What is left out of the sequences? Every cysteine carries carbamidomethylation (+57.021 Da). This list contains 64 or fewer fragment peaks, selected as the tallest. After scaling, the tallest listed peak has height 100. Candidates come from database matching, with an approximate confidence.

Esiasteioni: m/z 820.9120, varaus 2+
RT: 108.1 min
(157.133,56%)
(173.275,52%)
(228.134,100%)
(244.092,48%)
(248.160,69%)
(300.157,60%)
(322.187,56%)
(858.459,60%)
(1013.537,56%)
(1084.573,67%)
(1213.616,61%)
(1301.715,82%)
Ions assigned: 248.16 = y2; 1013.54 = y8; 1084.57 = y9; 1213.62 = y10; 228.13 = b2; 244.09 = int NE
First choice: LNEAEAFETFLQTK [probable, 90%]
Modifications: none; Elemental formula: C74H113N17O25; Calculated mass: 1639.8094 Da; Precursor error: +0.1 ppm; Explained intensity: 52%; Bonds covered: 5 of 13

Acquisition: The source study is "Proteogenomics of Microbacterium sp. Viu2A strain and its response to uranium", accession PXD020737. This one is from Microbacterium sp. Shotgun proteomics of the bacterium Microbacterium sp. Viu2A exposed to 10 µM uranyl nitrate versus an unexposed control. Cells were sampled 30 min, 4 h and 24 h after exposure, and proteins were identified against a database derived from the strain's complete genome. Sample details: strain: Viu2A. The protease here was trypsin. Mass spectrometer used: Q Exactive HF.